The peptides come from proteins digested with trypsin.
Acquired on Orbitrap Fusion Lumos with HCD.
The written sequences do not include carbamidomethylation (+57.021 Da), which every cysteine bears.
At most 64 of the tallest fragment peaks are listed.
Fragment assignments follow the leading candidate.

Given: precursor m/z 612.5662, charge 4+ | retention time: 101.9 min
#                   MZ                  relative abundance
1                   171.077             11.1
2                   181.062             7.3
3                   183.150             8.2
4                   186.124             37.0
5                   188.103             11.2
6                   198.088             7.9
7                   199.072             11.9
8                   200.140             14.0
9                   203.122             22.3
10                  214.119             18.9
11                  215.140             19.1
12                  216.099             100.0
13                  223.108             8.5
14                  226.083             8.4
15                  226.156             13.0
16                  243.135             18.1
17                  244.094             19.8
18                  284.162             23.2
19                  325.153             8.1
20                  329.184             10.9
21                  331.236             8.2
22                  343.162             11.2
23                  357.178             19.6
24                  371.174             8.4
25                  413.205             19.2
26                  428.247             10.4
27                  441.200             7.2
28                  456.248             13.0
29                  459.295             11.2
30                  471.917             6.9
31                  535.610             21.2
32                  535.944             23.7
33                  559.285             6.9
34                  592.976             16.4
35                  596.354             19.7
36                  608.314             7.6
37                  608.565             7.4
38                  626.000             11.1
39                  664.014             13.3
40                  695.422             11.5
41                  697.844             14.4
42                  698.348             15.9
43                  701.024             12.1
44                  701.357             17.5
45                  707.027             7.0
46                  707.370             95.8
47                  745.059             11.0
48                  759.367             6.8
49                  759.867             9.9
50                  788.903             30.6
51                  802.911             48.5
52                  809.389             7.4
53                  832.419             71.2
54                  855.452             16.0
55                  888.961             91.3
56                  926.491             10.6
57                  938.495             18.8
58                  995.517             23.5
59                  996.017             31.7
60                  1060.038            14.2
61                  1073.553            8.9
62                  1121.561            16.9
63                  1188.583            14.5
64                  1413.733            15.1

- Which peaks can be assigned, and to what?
  186.12 [int NV-CO], 188.10 [a2], 198.09 [b2-H2O], 199.07 [b2-NH3], 214.12 [int NV], 215.14 [int LE-CO], 216.10 [b2], 226.08 [int EN-H2O], 226.16 [int PK], 243.14 [int LE], 244.09 [int EN], 325.15 [int ENV-H2O], 329.18 [b3], 331.24 [y3], 343.16 [int ENV], 357.18 [int NLE], 441.20 [b4-NH3], 456.25 [int LENV], 459.30 [y4], 471.92 [y12 3+], 559.29 [int PKDFA], 592.98 [y15 3+], 596.35 [y5], 608.31 [prec-NH3 4+], 608.57 [prec-NH3 4+ M+1], 626.00 [y16 3+], 664.01 [y17 3+], 695.42 [y6], 707.03 [y18 3+], 707.37 [y12 2+], 788.90 [y13 2+], 832.42 [y14 2+], 855.45 [y7], 888.96 [y15 2+], 926.49 [y8], 938.50 [y16 2+], 995.52 [y17 2+], 996.02 [y17 2+ M+1], 1060.04 [y18 2+], 1073.55 [y9], 1188.58 [y10], 1413.73 [y12]

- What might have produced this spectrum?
  TNLENVLSYPKDFACVHQALK - 99%

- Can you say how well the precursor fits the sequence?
  Theoretical m/z 612.5651; mass error +1.7 ppm.

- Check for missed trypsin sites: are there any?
  The peptide has 1, after K11.

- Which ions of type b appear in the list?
  b2 and b3.